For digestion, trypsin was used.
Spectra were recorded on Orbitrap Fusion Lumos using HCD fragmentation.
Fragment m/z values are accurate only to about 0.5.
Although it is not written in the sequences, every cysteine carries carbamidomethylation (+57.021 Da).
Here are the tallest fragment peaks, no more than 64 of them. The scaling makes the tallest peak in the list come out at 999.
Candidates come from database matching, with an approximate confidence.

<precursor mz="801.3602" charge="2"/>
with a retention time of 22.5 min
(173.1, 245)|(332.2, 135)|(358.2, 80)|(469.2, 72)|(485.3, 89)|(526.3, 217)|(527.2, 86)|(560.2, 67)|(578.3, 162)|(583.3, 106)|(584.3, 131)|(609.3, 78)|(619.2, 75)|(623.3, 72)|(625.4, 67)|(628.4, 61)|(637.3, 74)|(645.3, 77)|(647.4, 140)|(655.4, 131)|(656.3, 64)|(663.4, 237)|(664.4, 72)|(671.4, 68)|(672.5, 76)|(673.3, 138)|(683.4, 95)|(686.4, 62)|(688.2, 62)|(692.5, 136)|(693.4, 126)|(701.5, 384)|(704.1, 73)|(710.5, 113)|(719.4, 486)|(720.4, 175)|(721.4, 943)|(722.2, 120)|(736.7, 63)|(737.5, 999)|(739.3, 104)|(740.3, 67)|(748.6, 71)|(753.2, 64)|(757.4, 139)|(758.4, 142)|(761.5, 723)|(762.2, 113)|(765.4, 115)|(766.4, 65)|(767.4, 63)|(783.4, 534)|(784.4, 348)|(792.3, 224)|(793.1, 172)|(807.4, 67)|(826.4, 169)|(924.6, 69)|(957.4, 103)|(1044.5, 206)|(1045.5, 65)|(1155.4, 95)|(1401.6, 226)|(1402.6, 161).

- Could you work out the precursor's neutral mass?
  1600.706 Da, the result of (m/z minus 1.00728) times 2.

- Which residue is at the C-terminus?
  That is lysine (K).

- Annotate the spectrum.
  332.2 [y4]; 469.2 [y5]; 526.3 [y6]; 663.4 [y7]; 826.4 [y8]; 957.4 [y9]; 1044.5 [y10]; 1401.6 [y14]; 701.5 [y14²⁺]; 692.5 [y14-H2O²⁺]; 628.4 [b7-NH3]; 719.4 [b15-H2O²⁺]; 173.1 [a2]; 792.3 [precursor-H2O²⁺]; 527.2 [y6 isotope]; 664.4 [y7 isotope]; 1045.5 [y10 isotope]; 1402.6 [y14 isotope]

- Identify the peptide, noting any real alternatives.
  SIGGDQSMYHGHGGAK - 0.99

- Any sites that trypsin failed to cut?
  None present.

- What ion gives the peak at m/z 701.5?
  The signal at m/z 701.5 is annotated y14²⁺: the last 14 residues (GGDQSMYHGHGGAK), charge 2+.

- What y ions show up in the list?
  y4, y5, y6, y7, y8, y9, y10 and y14.